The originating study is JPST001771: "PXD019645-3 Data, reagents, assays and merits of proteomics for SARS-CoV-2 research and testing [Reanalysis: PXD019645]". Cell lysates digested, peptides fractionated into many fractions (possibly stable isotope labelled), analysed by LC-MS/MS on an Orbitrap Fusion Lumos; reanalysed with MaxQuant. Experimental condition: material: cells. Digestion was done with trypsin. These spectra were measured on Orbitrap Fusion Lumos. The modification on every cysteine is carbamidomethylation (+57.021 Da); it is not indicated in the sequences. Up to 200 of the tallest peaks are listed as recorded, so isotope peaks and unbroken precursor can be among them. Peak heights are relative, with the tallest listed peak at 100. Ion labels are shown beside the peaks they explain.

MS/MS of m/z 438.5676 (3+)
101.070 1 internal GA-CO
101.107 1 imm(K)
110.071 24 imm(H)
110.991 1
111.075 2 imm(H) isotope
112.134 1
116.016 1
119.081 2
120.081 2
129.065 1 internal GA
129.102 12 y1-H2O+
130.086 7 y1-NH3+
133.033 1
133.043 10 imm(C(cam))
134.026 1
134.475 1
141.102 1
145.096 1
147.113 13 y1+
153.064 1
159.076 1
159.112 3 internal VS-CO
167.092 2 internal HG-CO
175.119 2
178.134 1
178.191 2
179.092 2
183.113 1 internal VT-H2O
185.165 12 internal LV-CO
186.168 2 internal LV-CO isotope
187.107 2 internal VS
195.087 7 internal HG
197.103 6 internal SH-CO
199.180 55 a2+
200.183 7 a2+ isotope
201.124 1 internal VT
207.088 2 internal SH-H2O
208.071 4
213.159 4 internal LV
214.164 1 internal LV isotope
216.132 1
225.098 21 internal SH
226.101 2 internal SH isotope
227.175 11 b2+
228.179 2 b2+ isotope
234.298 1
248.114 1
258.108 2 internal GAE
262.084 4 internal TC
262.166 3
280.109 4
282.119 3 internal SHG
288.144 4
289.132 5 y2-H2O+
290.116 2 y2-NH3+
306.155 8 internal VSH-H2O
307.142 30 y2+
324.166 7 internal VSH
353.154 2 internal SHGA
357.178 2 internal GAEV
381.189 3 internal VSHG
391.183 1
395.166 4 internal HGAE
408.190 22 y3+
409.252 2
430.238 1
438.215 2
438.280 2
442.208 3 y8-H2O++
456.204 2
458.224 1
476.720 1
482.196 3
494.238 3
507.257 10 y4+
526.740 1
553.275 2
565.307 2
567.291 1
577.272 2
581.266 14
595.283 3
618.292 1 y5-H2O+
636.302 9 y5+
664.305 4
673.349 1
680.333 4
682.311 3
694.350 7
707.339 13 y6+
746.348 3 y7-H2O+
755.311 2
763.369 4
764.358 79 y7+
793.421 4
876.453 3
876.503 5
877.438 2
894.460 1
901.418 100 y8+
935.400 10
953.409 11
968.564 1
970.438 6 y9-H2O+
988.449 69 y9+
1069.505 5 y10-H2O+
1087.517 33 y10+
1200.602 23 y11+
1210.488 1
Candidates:
* LLVSHGAEVTCK, 0.99
Formula: C56H96N16O18S
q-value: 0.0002